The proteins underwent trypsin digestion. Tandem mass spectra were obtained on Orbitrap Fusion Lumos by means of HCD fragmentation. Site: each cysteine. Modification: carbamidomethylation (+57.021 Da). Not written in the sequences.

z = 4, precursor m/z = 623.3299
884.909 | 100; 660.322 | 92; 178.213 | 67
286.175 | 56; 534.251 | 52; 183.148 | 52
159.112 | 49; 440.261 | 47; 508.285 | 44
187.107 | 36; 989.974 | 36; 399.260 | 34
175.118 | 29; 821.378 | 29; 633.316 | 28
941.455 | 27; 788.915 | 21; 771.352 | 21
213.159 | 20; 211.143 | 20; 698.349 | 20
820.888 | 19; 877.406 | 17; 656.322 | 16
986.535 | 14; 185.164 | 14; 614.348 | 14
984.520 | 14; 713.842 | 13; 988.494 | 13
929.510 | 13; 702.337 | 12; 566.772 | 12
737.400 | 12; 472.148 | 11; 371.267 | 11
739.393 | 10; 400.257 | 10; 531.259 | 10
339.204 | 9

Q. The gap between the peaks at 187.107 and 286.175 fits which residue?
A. Spacing 99.068 -> valine (V), residue mass 99.068.

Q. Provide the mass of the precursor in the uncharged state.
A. 2489.290 Da, found by subtracting 1.00728 from the m/z and multiplying the difference by 4.

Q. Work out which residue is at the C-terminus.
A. Residue: arginine (R).

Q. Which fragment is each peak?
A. y1 +R at 175.118, y11²⁺ at 656.322, y12²⁺ +D at 713.842, y13²⁺ +D at 771.352, y14²⁺ +V at 820.888, y16²⁺ +GA at 884.909, y17²⁺ +L at 941.455, y18²⁺ +P at 989.974, y18³⁺ at 660.322, b2 +SV at 187.107, b3 +V at 286.175, b4 +L at 399.260, a2 at 159.112, a4 at 371.267, int IP-CO at 183.148, int VL-CO at 185.164, int IP at 211.143, int VL at 213.159, int PLGA at 339.204

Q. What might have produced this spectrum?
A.
#1 SVVLIPLGAVDDGEHSQNEKINR | 0.99